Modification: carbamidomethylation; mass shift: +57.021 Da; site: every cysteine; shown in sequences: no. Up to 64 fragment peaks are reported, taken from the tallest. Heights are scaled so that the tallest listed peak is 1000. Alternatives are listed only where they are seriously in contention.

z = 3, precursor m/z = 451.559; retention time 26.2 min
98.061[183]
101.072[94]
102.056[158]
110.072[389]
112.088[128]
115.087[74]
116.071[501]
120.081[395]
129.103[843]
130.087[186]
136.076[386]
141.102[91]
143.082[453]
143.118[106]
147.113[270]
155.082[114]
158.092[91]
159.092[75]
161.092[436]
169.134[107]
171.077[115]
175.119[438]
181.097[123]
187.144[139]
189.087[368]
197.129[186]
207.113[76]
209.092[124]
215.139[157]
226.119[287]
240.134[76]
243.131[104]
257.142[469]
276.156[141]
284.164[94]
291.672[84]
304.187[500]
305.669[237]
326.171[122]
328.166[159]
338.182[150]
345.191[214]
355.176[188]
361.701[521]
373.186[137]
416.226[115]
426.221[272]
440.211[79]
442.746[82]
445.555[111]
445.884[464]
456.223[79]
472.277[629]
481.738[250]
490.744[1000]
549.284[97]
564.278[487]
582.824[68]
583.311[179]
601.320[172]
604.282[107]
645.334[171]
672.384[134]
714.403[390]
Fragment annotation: {"y1 +R": 175.12, "y2 +Y": 338.18, "y4(2+) +RI": 304.19, "y5(2+) +D": 361.70, "y6(2+) +E": 426.22, "y7(2+) +E": 490.74, "y8(2+) +F": 564.28, "b2 +D(-18.01)K": 226.12, "b3 +F": 373.19, "y1-NH3": 158.09, "y7-H2O(2+)": 481.74, "b2-NH3": 209.09, "b3-H2O": 355.18, "a3": 345.19, "parent-H2O(3+)": 445.56, "parent-NH3(3+)": 445.88, "imm E": 102.06, "imm R-NH3": 112.09, "imm F": 120.08, "imm Y": 136.08}
Leading candidate: D(-18.01)KFEEDRIYR [90%]
Calculated mass: 1351.6521 Da; Matched intensity: 42%; Bonds covered: 7 of 9; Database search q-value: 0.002; Organism: Homo sapiens; Observed mass: 1351.655 Da

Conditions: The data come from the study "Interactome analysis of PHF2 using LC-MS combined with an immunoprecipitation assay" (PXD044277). The origin of the sample is Homo sapiens. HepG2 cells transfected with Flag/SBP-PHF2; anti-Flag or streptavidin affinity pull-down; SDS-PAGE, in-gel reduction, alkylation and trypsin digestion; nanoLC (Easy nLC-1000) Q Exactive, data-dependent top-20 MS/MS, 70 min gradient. The sample: strain: HepG2; material: cells; genotype: overexpression of Flag/SBP-tagged PHF2; extract: streptavidin affinity pull-down; treatment: bait: Flag/SBP-PHF2. Protein cleavage by trypsin. Note that the data were acquired on Q Exactive with HCD fragmentation.